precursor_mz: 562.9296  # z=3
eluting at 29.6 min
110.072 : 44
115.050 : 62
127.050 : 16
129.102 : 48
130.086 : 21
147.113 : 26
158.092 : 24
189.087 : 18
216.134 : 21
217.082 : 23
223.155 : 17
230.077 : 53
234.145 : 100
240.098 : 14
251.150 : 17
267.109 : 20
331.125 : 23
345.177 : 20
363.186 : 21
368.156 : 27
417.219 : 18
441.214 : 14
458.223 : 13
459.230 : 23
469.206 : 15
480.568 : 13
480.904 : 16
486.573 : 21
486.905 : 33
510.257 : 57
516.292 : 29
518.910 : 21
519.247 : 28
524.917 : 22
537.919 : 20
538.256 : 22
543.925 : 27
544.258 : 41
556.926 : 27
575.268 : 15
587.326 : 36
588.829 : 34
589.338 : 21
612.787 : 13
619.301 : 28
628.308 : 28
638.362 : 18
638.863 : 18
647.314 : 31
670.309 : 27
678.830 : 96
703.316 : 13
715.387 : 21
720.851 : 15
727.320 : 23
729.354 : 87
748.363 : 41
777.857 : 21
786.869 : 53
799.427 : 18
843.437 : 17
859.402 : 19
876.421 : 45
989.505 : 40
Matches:
1. GGDTTEHIQTHFESK	99%
Precursor mass error: +1.4 ppm
Bond coverage: 13 of 14
Stretches of unproven order: E6-H7
Ions assigned:
* 147.113 = y1
* 234.145 = y2
* 363.186 = y3
* 510.257 = y4
* 647.314 = y5
* 748.363 = y6
* 876.421 = y7
* 989.505 = y8
* 628.308 = y10++
* 678.830 = y11++
* 729.354 = y12++
* 486.573 = y12+++
* 786.869 = y13++
* 524.917 = y13+++
* 543.925 = y14+++
* 115.050 = b2
* 230.077 = b3
* 331.125 = b4
* 727.320 = b13++
* 129.102 = y1-H2O
* 130.086 = y1-NH3
* 216.134 = y2-H2O
* 345.177 = y3-H2O
* 859.402 = y7-NH3
* 619.301 = y10-H2O++
* 777.857 = y13-H2O++
* 556.926 = prec-H2O+++
* 189.087 = DT-CO internal
* 217.082 = DT internal
* 223.155 = HI-CO internal
* 251.150 = HI internal
* 267.109 = EH internal
* 368.156 = TEH internal
* 469.206 = TTEH internal
* 110.072 = imm(H)
* 486.905 = y12+++ isotope
* 544.258 = y14+++ isotope

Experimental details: The sample analysed here came from Homo sapiens. Acquired with HCD fragmentation.